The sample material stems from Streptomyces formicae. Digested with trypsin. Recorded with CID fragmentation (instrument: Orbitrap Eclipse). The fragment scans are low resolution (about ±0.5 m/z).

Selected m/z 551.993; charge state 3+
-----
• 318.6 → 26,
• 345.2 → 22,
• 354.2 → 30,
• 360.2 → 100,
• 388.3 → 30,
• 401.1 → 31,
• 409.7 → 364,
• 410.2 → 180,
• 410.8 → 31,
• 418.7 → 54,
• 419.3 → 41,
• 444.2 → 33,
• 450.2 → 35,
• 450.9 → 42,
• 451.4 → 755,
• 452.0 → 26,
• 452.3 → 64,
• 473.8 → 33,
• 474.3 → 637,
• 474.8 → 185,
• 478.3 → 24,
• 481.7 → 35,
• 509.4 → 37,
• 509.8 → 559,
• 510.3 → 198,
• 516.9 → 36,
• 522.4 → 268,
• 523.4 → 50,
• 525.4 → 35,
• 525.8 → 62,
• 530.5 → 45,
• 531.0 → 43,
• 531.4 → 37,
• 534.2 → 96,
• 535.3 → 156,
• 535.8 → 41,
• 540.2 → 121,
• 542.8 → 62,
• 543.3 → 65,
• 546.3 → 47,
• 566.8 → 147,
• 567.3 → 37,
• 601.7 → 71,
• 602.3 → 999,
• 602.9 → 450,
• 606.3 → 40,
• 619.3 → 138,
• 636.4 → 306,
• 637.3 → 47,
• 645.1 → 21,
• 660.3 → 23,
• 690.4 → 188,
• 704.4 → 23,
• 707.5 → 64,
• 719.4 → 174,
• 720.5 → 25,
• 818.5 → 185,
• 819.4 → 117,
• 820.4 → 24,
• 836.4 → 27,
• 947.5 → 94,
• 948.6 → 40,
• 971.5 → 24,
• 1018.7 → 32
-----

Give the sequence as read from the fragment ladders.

The neutral mass calculated from the precursor m/z 551.993 and charge 3+ is 1652.957 Da.

Stepping through the y ions from the C-terminus, beginning from water plus a proton (19.018):
y1 451.4: +432.4 = K(+304.21)
y2 522.4: +71.0 = A
y3 636.4: +114.0 = N
y4 707.5: +71.1 = A
y5 836.4: +128.9 = E
Spacing between the final y ion and MH+: 817.6 = an unresolved gap

The b ladder begins at 1.007 (a proton) and is read from the N-terminus:
b(n) 606.3: +605.3 = perhaps D + W, after taking off the terminal +304.21 (order unknown)
b(n) 719.4: +113.1 = L/I
b(n) 818.5: +99.1 = V
b(n) 947.5: +129.0 = E
b(n) 1018.7: +71.2 = A
Taking water and the last b ion from MH+ leaves 617.3 = an unresolved gap

Together the steps give (605.3 Da)LVEANAK[TMTpro], with each open stretch written as its mass. L is written for L/I.

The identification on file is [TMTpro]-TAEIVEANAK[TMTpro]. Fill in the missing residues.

- [TMTpro]-TAE: calculated 605.335, observed 605.3
The peptide's calculated mass is 1652.959 Da.

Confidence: very strong
Assignments:
* 360.2 = b(4)^2
* 409.7 = b(5)^2
* 418.7 = y(5)^2
* 451.4 = y(1)
* 474.3 = b(6)^2
* 509.8 = b(7)^2
* 522.4 = y(2)
* 523.4 = y(2) iso1
* 566.8 = b(8)^2
* 602.3 = b(9)^2
* 606.3 = b(3)
* 619.3 = y(3)-NH3
* 636.4 = y(3)
* 637.3 = y(3) iso1
* 690.4 = y(4)-NH3
* 707.5 = y(4)
* 719.4 = b(4)
* 720.5 = b(4) iso1
* 818.5 = b(5)
* 819.4 = b(5) iso1
* 836.4 = y(5)
* 947.5 = b(6)
* 948.6 = b(6) iso1
* 1018.7 = b(7)